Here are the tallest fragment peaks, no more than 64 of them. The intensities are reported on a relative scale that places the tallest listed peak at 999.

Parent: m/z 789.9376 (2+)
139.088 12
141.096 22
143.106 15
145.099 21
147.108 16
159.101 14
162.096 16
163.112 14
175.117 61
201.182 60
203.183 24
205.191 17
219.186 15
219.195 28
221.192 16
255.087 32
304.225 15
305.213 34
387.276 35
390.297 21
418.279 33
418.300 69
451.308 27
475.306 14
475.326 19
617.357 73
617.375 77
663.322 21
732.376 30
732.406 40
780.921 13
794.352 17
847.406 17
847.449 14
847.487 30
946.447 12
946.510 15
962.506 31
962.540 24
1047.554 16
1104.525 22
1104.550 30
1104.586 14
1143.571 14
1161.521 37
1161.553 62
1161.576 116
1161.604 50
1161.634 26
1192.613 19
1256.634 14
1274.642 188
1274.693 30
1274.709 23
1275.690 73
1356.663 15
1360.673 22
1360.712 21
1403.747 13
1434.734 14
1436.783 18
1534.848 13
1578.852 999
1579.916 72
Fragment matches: y1 +R (175.12); y3 +LV (387.28); y5 +TE (617.36); y6 +D (732.38); y7 +D (847.41); y10 +GTV (1104.55); y11 +G (1161.58); b1 +(+304.21)-L (418.30); b2 +G (475.33); b6 (847.49); b7 +D (962.51); b9 +TE (1192.61); y11-H2O (1143.57); a1 (390.30); p-H2O 2+ (780.92); p (1578.85); intact tag (305.21)
Best hit: (+304.21)-LGGTVDDTELVR (near certain, 99%)
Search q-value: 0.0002

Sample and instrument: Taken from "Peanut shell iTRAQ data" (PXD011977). The sample was prepared from Arachis hypogaea. Experimental condition: run type: fraction series; material: shell; extract: high-pH reversed-phase peptide fraction; itraq channels: mixed treatment conditions. Proteolysis: trypsin. Spectrometer: TripleTOF 5600.